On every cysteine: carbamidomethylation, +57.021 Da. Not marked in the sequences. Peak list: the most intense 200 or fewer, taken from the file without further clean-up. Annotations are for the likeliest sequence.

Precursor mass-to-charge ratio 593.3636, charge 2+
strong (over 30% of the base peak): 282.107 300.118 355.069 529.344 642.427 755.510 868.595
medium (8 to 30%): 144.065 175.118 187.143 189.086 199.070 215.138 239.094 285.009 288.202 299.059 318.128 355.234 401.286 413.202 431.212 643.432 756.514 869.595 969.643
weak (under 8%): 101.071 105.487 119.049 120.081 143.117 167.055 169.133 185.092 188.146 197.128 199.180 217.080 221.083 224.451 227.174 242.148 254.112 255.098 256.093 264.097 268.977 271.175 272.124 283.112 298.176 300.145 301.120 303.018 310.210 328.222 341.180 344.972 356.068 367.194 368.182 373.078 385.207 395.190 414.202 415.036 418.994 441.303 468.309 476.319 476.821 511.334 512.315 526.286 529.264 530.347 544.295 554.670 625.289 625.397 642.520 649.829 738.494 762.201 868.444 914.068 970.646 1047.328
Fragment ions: 175.118 [y1]; 288.202 [y2]; 401.286 [y3]; 529.344 [y4]; 642.427 [y5]; 755.510 [y6]; 868.595 [y7]; 969.643 [y8]; 217.080 [b2]; 318.128 [b3]; 431.212 [b4]; 544.295 [b5]; 271.175 [y2-NH3]; 511.334 [y4-H2O]; 512.315 [y4-NH3]; 625.397 [y5-NH3]; 476.319 [y8-H2O++]; 199.070 [b2-H2O]; 300.118 [b3-H2O]; 413.202 [b4-H2O]; 526.286 [b5-H2O]; 189.086 [a2]; 187.143 [int. TL-CO]; 197.128 [int. TL-H2O]; 199.180 [int. LL-CO]; 215.138 [int. TL]; 227.174 [int. LL]; 242.148 [int. LQ]; 310.210 [int. TLL-H2O]; 328.222 [int. TLL]; 355.234 [int. LLQ]; 441.303 [int. TLLL]; 101.071 [immonium Q]; 188.146 [int. TL-CO iso1]; 301.120 [b3-H2O iso1]; 414.202 [b4-H2O iso1]; 476.821 [y8-H2O++ iso1]; 530.347 [y4 iso1]; 643.432 [y5 iso1]; 756.514 [y6 iso1]; 869.595 [y7 iso1]; 970.646 [y8 iso1]
Best hit: DTTLLLQLIR 0.99
Chemical formula: C53H96N14O16; Theoretical neutral mass: 1184.7129 Da; Cleavages seen: 8 of 9; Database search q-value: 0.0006; Protein: Poly [ADP-ribose] polymerase (DDB_G0286613, Q54LJ4); Species: Dictyostelium discoideum; Measured neutral mass: 1184.713 Da; Stretches of unproven order: D1-T2

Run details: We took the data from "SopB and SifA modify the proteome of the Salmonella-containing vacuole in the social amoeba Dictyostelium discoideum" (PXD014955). The study covers Dictyostelium discoideum and Salmonella enterica subsp. enterica serovar Typhimurium str. 14028S. Recorded for this sample: fraction: gel slice 2. Protein cleavage by trypsin. Mass spectrometer Q Exactive, fragmentation HCD.